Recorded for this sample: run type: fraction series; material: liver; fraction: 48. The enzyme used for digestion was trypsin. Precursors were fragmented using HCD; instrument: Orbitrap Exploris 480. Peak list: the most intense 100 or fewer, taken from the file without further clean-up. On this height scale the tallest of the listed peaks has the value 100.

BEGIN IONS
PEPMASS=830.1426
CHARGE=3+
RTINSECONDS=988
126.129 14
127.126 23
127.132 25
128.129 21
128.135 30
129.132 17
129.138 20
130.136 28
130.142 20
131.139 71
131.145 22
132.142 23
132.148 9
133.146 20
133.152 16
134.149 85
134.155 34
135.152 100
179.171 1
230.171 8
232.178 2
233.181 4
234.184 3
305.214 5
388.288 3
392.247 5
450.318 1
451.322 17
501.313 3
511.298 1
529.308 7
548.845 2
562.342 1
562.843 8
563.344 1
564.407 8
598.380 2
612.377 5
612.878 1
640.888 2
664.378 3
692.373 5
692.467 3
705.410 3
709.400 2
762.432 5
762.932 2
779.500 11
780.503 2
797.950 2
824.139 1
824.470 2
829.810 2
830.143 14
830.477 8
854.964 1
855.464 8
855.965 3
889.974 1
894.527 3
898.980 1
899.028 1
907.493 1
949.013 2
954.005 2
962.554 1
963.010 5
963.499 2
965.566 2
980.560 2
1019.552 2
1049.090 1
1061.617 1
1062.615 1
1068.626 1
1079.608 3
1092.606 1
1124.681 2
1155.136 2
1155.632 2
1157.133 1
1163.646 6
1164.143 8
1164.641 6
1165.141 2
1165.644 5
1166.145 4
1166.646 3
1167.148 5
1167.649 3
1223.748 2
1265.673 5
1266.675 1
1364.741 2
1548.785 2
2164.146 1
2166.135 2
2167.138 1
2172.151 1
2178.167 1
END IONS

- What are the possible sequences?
  (tmtpro)-SHYK(tmtpro)VGENADSQIK(tmtpro)
Assignment confidence: 0.99
Competing matches: none

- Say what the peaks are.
  451.322 -> y1 | 564.407 -> y2 | 692.467 -> y3 | 779.500 -> y4 | 894.527 -> y5 | 965.566 -> y6 | 1079.608 -> y7 | 1265.673 -> y9 | 1364.741 -> y10 | 899.028 -> y11²⁺ | 980.560 -> y12²⁺ | 1049.090 -> y13²⁺ | 392.247 -> b1 | 529.308 -> b2 | 692.373 -> b3 | 1124.681 -> b4 | 562.843 -> b4²⁺ | 1223.748 -> b5 | 612.377 -> b5²⁺ | 640.888 -> b6²⁺ | 705.410 -> b7²⁺ | 762.432 -> b8²⁺ | 797.950 -> b9²⁺ | 855.464 -> b10²⁺ | 898.980 -> b11²⁺ | 963.010 -> b12²⁺ | 1019.552 -> b13²⁺ | 511.298 -> b2-H2O | 889.974 -> b11-H2O²⁺ | 954.005 -> b12-H2O²⁺ | 501.313 -> a2 | 664.378 -> a3 | 824.139 -> parent-H2O³⁺ | 830.143 -> parent³⁺ | 305.214 -> cleaved tag | 126.129 -> tag reporter | 127.126 -> tag reporter | 127.132 -> tag reporter | 128.129 -> tag reporter | 128.135 -> tag reporter | 129.132 -> tag reporter | 129.138 -> tag reporter | 130.136 -> tag reporter | 130.142 -> tag reporter | 131.139 -> tag reporter | 131.145 -> tag reporter | 132.142 -> tag reporter | 132.148 -> tag reporter | 133.146 -> tag reporter | 133.152 -> tag reporter | 134.149 -> tag reporter | 134.155 -> tag reporter | 135.152 -> tag reporter | 563.344 -> b4²⁺ 13C | 612.878 -> b5²⁺ 13C | 762.932 -> b8²⁺ 13C | 780.503 -> y4 13C | 824.470 -> parent-H2O³⁺ 13C | 830.477 -> parent³⁺ 13C | 855.965 -> b10²⁺ 13C | 1266.675 -> y9 13C

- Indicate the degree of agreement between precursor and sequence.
  That is an error of +6.3 ppm, since the calculated m/z is 830.1374.

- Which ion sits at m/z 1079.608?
  m/z 1079.608 is labelled y7, which refers to the last 7 residues (NADSQIK), charge 1+.

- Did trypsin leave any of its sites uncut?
  The sequence shows 1: after K4.

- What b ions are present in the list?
  b1, b2, b3, b4, b5, b6, b7, b8, b9, b10, b11, b12 and b13.